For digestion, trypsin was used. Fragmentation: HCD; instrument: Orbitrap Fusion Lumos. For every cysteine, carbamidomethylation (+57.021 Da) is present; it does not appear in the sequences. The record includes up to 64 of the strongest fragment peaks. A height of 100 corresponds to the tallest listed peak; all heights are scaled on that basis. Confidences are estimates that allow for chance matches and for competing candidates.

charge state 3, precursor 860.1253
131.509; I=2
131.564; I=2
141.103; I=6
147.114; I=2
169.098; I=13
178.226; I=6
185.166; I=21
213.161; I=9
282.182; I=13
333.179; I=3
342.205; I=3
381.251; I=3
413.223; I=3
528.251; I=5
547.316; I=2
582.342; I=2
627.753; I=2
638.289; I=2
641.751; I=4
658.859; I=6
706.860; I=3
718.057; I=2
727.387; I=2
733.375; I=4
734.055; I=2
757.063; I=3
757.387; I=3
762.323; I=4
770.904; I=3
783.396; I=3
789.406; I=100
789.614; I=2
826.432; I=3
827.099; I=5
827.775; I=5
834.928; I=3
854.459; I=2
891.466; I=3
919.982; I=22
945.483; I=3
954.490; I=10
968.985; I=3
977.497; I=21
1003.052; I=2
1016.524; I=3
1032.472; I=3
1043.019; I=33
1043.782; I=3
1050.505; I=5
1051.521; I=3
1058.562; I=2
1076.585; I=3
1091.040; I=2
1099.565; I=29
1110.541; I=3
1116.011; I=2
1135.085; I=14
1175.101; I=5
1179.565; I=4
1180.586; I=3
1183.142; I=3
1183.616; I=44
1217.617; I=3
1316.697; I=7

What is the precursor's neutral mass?
In daltons, 2577.354, from (m/z − 1.00728) × 3.

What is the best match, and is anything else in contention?
VLPALMDGIQSHPHKPFYTIGEK
Estimated confidence: 0.99

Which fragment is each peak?
y1 147.114
y3 333.179
y5 547.316
y8 954.490
y11 1316.697
y11^2 658.859
y12^2 727.387
y13^2 770.904
y14^2 834.928
y15^2 891.466
y16^2 919.982
y17^2 977.497
y18^2 1043.019
y19^2 1099.565
y20^2 1135.085
y21^2 1183.616
y21^3 789.406
y22^3 827.099
b2 213.161
b4 381.251
b18^2 1016.524
y14-17^2 826.432
y17-17^2 968.985
y19-17^2 1091.040
y21-17^2 1175.101
b19-17^2 1058.562
a2 185.166
precursor-17^3 854.459
internal PA-28 141.103
internal PA 169.098
internal LPA 282.182
internal PALM 413.223
internal PALMD 528.251